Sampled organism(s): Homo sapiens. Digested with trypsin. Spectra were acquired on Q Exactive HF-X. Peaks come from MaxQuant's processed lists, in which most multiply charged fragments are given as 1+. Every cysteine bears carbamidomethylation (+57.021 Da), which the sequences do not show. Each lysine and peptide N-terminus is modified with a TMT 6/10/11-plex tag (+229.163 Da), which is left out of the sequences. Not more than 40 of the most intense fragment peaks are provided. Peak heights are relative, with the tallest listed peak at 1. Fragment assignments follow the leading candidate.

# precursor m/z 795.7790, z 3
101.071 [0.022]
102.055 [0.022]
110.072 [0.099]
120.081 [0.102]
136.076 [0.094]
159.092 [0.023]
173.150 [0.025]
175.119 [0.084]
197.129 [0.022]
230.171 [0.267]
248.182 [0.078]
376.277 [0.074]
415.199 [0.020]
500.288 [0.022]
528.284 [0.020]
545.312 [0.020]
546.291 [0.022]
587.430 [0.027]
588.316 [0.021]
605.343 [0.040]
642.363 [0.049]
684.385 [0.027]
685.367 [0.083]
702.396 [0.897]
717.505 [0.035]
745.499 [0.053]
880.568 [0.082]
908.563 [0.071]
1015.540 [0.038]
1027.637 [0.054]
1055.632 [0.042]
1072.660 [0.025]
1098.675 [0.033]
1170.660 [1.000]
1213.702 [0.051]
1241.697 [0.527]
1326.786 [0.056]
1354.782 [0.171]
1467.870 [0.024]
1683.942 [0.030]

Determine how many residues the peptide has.
Residues: 17.

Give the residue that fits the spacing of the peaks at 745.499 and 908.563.
The observed gap, 163.064, agrees with the residue mass of tyrosine (Y), 163.063.

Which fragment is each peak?
y1 (175.119); y5 (605.343); y6 (702.396); b1 (587.430); b3 (745.499); b4 (908.563); b5 (1055.632); b6 (1170.660); b7 (1241.697); b8 (1354.782); b9 (1467.870); b11 (1683.942); y5-NH3 (588.316); y6-NH3 (685.367); a3 (717.505); a4 (880.568); a5 (1027.637); a7 (1213.702); a8 (1326.786); internal PPYG (415.199); internal PPYGI (528.284); imm F (120.081); imm Y (136.076); whole tag (230.171)

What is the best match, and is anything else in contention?
KGTYFDAIITDPPYGIR
ID confidence: almost certain
Other contenders: none close